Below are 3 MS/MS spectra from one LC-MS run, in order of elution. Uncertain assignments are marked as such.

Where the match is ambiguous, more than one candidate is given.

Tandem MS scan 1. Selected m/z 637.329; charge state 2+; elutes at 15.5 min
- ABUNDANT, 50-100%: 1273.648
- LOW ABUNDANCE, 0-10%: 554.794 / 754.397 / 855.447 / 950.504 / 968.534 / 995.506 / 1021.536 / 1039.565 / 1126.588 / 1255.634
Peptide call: [Acetyl]-FAIRSHTLASE (leaning)
Fragment matches:
b10-H2O++	554.79
b6	754.40
b7	855.45
b8-H2O	950.50
b8	968.53
b9	1039.57
b10	1126.59
precursor	1273.65

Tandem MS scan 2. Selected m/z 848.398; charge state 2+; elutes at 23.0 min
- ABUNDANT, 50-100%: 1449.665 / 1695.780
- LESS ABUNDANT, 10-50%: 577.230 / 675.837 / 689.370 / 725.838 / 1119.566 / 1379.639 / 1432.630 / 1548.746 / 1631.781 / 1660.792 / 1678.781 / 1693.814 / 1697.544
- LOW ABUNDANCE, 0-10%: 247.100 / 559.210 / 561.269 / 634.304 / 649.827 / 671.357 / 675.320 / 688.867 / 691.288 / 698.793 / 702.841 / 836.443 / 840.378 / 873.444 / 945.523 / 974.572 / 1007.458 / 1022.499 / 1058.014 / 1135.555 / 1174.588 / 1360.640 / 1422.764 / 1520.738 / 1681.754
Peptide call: [Acetyl]-VSSNM[Oxidation]PWFKGWAVE (leaning)
Fragment matches:
b5-H2O	559.21
y5	561.27
b5	577.23
y6-H2O	671.36
y6	689.37
y12-NH3++	725.84
y7	836.44
y8	1022.50
y9	1119.57
b11-H2O	1360.64
b12-NH3	1432.63
b12	1449.67
a13	1520.74
b13	1548.75
precursor	1695.78

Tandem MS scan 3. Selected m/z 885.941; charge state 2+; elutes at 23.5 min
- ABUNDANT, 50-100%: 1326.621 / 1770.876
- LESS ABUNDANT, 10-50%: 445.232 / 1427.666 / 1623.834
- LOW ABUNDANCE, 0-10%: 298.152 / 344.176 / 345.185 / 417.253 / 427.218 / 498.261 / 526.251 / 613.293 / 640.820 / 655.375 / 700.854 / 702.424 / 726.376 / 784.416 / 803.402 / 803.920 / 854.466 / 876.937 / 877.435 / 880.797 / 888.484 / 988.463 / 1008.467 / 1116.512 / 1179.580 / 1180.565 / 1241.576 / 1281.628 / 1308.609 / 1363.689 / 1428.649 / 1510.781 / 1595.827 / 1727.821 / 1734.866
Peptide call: [Delta:H(2)C(2)]-FGLTPIENM[Oxidation]LSHQLE (fairly confident)
Modified residues: an acetaldehyde adduct on the N-terminus and oxidation on M9 | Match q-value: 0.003
Fragment matches:
y4	526.25
y5	613.29
b6	655.38
y6	726.38
b7	784.42
b14-H2O++	803.40
precursor-H2O++	876.94
precursor-NH3++	877.44
y9	1116.51
y11-H2O	1308.61
y11	1326.62
y12	1427.67
b14	1623.83

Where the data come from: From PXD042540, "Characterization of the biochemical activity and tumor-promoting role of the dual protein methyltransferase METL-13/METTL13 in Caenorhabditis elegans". Sample species: Caenorhabditis elegans. Mixed-stage worm extracts; EEF-1A enriched on strong cation exchange spin columns, gel band (~50 kDa) excised, in-gel chymotrypsin or Glu-C digestion, C18 desalting; nanoLC-MS/MS on Q Exactive or timsTOF Pro. Proteins were subjected to digestion with Glu-C.